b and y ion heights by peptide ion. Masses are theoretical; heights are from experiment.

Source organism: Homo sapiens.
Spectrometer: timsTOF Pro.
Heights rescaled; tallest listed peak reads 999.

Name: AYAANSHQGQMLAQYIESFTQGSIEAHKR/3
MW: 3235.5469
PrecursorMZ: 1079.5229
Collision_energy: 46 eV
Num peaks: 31
306.14 333 b3
440.27 422 y3
491.22 292 b5
511.31 89 y4
514.73 89 b10^2+
580.25 788 b11^2+
636.79 276 b12^2+
640.35 569 y5
680.85 81 y12^2+
715.32 292 b7
736.34 398 b14^2+
753.44 715 y6
801.92 999 y14^2+
817.87 235 b15^2+
840.47 195 y7
843.37 81 b8
874.41 203 b16^2+
897.49 203 y8
900.40 81 b9
938.94 227 b17^2+
947.48 179 y16^2+
982.99 341 y17^2+
1039.54 260 y18^2+
1105.06 106 y19^2+
1106.51 203 b20^2+
1126.60 81 y10
1159.49 625 b11
1261.63 447 y22^2+
1343.62 325 b13
1360.70 81 y12
1373.67 106 y24^2+

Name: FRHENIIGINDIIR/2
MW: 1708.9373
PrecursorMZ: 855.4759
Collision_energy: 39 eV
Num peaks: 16
288.20 999 y2
304.18 758 b2
401.29 172 y3
516.31 413 y4
570.28 586 b4
630.36 344 y5
684.32 190 b5
743.44 396 y6
797.41 448 b6
800.46 792 y7
910.49 207 b7
967.51 517 b8
1080.59 207 b9
1140.67 689 y10
1269.72 964 y11
1309.66 172 b11

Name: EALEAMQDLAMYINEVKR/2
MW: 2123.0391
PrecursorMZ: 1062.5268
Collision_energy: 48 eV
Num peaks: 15
303.21 552 y2
314.17 656 b3
443.21 388 b4
514.25 895 b5
531.32 954 y4
645.29 895 b6
645.37 641 y5
758.45 999 y6
888.38 343 b8
921.52 835 y7
1052.56 626 y8
1072.50 522 b10
1203.54 149 b11
1236.68 149 y10
1351.70 522 y11

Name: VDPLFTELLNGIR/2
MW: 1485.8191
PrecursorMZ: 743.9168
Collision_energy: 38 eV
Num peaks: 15
312.16 286 b3
345.22 497 y3
425.24 257 b4
459.27 678 y4
572.31 187 b5
572.35 999 y5
673.36 683 b6
685.44 391 y6
802.40 76 b7
814.48 549 y7
915.48 117 b8
915.53 619 y8
1062.59 502 y9
1175.68 58 y10
1272.73 374 y11

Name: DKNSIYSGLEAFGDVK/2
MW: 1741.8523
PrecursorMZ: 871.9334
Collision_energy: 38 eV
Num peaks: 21
244.13 714 b2
246.18 999 y2
358.17 571 b3
361.21 389 y3
418.23 558 y4
445.20 688 b4
558.29 765 b5
565.30 454 y5
636.34 130 y6
721.35 999 b6
765.38 558 y7
808.38 285 b7
865.41 143 b8
878.46 311 y8
935.48 597 y9
978.49 623 b9
1022.52 649 y10
1107.53 480 b10
1178.57 143 b11
1185.58 532 y11
1385.69 285 y13

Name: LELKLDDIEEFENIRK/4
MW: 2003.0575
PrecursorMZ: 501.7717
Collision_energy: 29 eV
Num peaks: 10
243.13 999 b2
303.21 512 y2
414.23 325 b7^2+
416.30 362 y3
530.34 524 y4
659.38 350 y5
806.45 425 y6
827.45 125 b7
935.49 712 y7
1064.54 462 y8

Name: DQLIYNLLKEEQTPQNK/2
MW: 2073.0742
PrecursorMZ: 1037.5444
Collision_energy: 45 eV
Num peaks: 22
244.09 373 b2
261.16 181 y2
357.18 355 b3
389.21 76 y3
470.26 300 b4
486.27 999 y4
587.31 201 y5
633.32 175 b5
715.37 204 y6
747.37 64 b6
844.42 154 y7
860.45 335 b7
973.46 248 y8
973.54 87 b8
1101.55 210 y9
1214.64 79 y10
1230.67 29 b10
1327.72 67 y11
1359.72 32 b11
1441.76 134 y12
1588.82 117 b13
1604.83 169 y13

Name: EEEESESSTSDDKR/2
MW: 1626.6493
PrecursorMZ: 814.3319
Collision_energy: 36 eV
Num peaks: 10
303.21 494 y2
418.24 736 y3
533.27 132 y4
620.30 758 y5
721.35 571 y6
808.38 252 y7
820.28 439 b7
895.41 999 y8
1024.45 340 y9
1111.49 340 y10